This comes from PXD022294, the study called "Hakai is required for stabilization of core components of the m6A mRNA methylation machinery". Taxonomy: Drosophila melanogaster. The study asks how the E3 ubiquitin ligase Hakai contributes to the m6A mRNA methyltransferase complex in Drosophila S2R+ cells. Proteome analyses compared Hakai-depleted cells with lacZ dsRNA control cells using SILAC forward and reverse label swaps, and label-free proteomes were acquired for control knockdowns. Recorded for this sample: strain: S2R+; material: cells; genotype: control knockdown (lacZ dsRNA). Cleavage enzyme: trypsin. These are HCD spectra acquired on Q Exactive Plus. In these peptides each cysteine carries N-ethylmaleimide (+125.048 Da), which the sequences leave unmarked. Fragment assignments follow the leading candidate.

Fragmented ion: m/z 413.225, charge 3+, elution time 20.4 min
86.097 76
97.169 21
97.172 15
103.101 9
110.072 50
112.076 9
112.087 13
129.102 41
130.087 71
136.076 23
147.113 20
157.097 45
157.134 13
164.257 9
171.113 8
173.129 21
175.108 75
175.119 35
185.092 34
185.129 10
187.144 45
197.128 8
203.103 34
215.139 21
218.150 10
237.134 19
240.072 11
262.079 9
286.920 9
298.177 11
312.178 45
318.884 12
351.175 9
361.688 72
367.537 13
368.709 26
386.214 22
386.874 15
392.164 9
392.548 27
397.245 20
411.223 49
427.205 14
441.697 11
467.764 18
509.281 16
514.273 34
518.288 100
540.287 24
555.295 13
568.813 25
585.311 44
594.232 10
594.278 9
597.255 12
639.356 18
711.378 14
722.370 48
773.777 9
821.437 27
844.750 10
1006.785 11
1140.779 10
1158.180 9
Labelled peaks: 518.29 [y9(2+)], 86.10 [imm. L/I], 175.11 [a2], 361.69 [y6(2+)], 110.07 [imm. H], 411.22 [y7(2+)], 722.37 [y6], 187.14 [internal TI-CO], 585.31 [y5], 175.12 [y1], 203.10 [b2], 514.27 [y4], 185.09 [b2-H2O], 821.44 [y7], 568.81 [y10(2+)], 215.14 [internal TI], 237.13 [internal VH], 467.76 [y8(2+)], 509.28 [y9-H2O(2+)], 112.09 [imm. R-NH3], 197.13 [internal TI-H2O]
Candidates, best first: {"TTTIVHATHTR": "98%"}
PTMs: none
Bond coverage: 8 of 10
Measured neutral mass: 1236.653 Da
Looks chimeric with: SPVIDHR (2+), giving 312.18 [y2], 397.25 [b4], 427.21 [y3], 540.29 [y4], 639.36 [y5]